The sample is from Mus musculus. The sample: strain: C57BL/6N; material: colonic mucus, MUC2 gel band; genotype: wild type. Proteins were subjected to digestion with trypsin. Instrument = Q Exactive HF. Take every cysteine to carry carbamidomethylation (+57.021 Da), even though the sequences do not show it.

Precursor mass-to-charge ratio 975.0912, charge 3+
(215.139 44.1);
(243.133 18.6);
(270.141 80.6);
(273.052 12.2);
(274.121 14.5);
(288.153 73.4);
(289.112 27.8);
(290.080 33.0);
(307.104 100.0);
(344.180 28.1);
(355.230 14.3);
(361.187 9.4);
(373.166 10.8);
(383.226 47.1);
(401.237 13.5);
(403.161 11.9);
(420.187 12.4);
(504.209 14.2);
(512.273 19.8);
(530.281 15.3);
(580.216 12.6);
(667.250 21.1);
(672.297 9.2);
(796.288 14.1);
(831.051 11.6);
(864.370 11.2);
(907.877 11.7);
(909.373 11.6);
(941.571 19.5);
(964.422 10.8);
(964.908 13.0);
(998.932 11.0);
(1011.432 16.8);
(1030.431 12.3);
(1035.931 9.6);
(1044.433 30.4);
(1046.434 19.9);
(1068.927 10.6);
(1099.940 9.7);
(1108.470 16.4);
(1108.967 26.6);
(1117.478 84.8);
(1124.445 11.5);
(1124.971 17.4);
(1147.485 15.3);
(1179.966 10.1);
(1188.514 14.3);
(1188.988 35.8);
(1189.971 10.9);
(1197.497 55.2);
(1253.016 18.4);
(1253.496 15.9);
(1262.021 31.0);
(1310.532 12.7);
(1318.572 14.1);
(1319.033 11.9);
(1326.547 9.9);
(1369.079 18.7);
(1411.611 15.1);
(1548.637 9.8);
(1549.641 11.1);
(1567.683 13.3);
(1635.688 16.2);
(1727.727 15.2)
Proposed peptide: SVTLECPDGSELSHTYTHIESCLCQ, 99%
Molecular formula: C120H187N33O46S3 | Precursor error: +1.6 ppm | Share of listed intensity explained: 76% | Protein: Mucin-2 (Muc2, Q80Z19) | Protein positions: 4527-4551 | Observed mass: 2922.252 Da | Peptide ends: one end was not made by the enzyme | Stretches of unproven order: S1-V2, G9-S10, E11-L12, T17-H18, C24-Q25
Peak labels: y2 (307.104), y3 (420.187), y4 (580.216), y5 (667.250), y6 (796.288), y7 (909.373), y9 (1147.485), y10 (1310.532), y11 (1411.611), y12 (1548.637), y13 (1635.688), y17 2+ (1011.432), y18 2+ (1068.927), y19 2+ (1117.478), y20 2+ (1197.497), y21 2+ (1262.021), y22 2+ (1318.572), y23 2+ (1369.079), b3 (288.153), b4 (401.237), b5 (530.281), b10 (1046.434), y2-NH3 (290.080), y3-NH3 (403.161), y19-H2O 2+ (1108.470), y19-NH3 2+ (1108.967), y20-NH3 2+ (1188.988), y21-H2O 2+ (1253.016), y21-NH3 2+ (1253.496), b3-H2O (270.141), b4-H2O (383.226), b5-H2O (512.273), b6-H2O (672.297), b18-H2O 2+ (998.932), internal TL (215.139), internal LE (243.133), internal CL (274.121), internal TLE (344.180), internal TLEC (504.209), y12 isotope (1549.641)